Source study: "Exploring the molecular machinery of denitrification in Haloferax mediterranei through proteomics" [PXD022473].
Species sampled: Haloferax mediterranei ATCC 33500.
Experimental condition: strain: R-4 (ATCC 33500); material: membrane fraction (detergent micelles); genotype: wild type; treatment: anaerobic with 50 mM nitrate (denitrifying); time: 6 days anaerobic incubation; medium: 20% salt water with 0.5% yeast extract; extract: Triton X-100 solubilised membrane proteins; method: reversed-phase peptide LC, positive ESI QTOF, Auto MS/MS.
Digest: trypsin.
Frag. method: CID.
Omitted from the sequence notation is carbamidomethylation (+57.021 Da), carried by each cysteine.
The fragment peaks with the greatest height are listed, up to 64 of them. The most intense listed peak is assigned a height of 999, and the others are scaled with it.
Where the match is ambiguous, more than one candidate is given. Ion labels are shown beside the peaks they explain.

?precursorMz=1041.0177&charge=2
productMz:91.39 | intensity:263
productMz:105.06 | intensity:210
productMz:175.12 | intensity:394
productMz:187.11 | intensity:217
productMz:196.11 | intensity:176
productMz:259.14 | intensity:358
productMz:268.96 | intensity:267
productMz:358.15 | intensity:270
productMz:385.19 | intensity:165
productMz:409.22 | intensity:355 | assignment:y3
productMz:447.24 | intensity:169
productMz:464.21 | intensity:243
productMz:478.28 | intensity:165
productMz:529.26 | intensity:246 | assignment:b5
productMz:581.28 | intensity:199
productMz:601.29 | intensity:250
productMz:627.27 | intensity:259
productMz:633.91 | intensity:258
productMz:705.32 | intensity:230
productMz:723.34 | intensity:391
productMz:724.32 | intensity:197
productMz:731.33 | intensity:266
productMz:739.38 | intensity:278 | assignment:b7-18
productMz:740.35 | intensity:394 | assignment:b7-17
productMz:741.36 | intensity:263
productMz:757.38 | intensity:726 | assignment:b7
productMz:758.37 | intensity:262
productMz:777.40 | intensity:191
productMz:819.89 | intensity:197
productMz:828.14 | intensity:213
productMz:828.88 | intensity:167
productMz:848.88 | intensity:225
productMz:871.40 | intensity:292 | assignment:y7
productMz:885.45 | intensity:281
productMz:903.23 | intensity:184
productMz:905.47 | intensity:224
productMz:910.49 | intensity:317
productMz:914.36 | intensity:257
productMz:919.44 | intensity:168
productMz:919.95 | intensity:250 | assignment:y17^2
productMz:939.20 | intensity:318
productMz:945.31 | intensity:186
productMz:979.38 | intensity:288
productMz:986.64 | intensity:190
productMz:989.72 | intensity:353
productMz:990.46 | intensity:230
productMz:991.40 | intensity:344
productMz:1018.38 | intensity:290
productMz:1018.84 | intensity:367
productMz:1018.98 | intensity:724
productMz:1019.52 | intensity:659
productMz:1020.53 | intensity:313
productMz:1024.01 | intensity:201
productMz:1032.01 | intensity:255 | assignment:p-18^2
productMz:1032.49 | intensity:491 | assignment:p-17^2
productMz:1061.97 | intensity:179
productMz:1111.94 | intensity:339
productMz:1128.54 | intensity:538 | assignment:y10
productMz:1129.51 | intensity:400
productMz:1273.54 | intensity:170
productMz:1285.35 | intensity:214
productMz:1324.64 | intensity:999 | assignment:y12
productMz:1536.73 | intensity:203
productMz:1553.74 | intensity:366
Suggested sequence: IENATGK[Carbamyl]PVGSIDEAFSFR 0.40